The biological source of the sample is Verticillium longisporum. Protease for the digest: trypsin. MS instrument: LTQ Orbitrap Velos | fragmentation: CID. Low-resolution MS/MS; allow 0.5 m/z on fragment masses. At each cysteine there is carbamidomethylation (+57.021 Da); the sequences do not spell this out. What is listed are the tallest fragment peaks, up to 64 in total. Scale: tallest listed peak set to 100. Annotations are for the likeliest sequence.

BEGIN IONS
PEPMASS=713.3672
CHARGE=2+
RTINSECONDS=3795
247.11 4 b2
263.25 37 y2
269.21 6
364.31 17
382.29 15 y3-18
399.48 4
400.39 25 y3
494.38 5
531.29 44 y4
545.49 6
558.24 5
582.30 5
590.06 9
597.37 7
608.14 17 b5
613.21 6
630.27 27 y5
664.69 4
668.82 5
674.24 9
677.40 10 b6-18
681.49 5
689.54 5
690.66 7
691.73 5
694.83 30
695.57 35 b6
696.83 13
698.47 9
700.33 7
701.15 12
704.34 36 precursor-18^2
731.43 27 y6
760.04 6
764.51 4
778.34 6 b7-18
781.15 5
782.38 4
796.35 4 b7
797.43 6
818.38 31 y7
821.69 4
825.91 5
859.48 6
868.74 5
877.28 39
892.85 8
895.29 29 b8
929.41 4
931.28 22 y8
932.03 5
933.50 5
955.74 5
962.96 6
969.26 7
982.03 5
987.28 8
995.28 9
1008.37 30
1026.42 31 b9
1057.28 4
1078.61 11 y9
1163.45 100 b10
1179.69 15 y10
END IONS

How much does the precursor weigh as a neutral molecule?
1424.720 Da, which is the difference m/z − 1.00728 multiplied by 2.

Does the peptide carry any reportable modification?
The answer is no.

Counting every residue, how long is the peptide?
Residue count: 12.

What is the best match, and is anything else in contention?
FVTFLSTVMHPF
Match confidence: firm, 99%